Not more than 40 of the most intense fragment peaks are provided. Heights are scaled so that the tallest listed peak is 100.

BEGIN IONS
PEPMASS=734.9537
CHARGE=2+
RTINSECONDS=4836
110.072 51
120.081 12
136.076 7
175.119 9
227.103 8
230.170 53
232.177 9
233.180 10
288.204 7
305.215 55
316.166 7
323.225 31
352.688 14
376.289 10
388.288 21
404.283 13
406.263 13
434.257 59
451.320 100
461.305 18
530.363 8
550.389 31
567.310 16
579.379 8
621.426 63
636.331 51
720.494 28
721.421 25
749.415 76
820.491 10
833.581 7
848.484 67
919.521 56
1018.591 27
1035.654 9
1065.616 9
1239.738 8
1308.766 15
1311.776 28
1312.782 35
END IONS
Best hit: (tmtpro)-EW(ox)LVAVK(tmtpro) [90%]
Monoisotopic mass: 1467.8946 Da
Intensity explained: 63%
Backbone bonds with an ion: 6 of 6
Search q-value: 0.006
Source protein: Procollagen galactosyltransferase 1 (COLGALT1, Q8NBJ5)
Taxon: Homo sapiens
Precursor neutral mass: 1467.893 Da
Peak labels: 305.215: tag ion | 316.166: int(W(ox)L) | 406.263: a1 | 434.257: b1 | 451.320: y1 | 550.389: y2 | 621.426: y3 | 636.331: b2 | 720.494: y4 | 721.421: a3 | 749.415: b3 | 820.491: a4 | 833.581: y5 | 848.484: b4 | 919.521: b5 | 1018.591: b6 | 1035.654: y6

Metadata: The proteins were cleaved with trypsin. Fragmentation by HCD.